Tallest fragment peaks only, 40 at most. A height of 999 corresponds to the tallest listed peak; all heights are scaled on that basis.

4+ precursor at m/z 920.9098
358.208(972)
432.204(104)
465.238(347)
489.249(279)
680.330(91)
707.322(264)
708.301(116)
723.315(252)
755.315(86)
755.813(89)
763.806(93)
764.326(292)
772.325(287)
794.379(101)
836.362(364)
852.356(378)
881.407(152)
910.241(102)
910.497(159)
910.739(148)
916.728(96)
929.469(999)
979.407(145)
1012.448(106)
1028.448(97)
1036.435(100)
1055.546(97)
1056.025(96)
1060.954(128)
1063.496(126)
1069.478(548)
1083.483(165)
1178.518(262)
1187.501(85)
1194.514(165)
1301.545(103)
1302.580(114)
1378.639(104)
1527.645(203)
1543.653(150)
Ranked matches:
* ALHGEATNSM(ox)ASDNQPEGM(ox)ISESLDNLESMMPNK: 0.80
* ALHGEATNSM(ox)ASDNQPEGMISESLDNLESM(ox)MPNK: 0.05
Localization is not certain.
Protein: Double-stranded RNA-specific adenosine deaminase (ADAR, P55265) | Position in protein: 679-712 | Measured neutral mass: 3679.610 Da
Identified fragments for the first candidate: y3 358.208, y19^2 1069.478, y7 836.362, b15^2 772.325, y4 489.249, y6 707.322, y10 1178.518, b9 881.407, b15 1543.653, y19-NH3^2 1060.954, y9 1063.496, b14^2 708.301, b9-H2O^2 432.204, y12 1378.639, b13 1301.545, b8 794.379, b10 1028.448, b15-NH3^2 763.806, b7 680.330

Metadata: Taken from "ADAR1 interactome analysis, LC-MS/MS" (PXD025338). Derived from Homo sapiens. The study examines how the E3 ubiquitin ligase SMURF2 regulates the RNA editing enzyme ADAR1p110 and its protein-protein interactions. Tagged ADAR1p110 or MYC-tagged proteins were immunoprecipitated from transduced HEK-293T cells and the co-purified proteins were identified by LC-MS/MS. Experimental condition: strain: HEK-293T; material: cells. Protease for the digest: trypsin. Fragmentation was carried out by HCD, with Q Exactive as the instrument.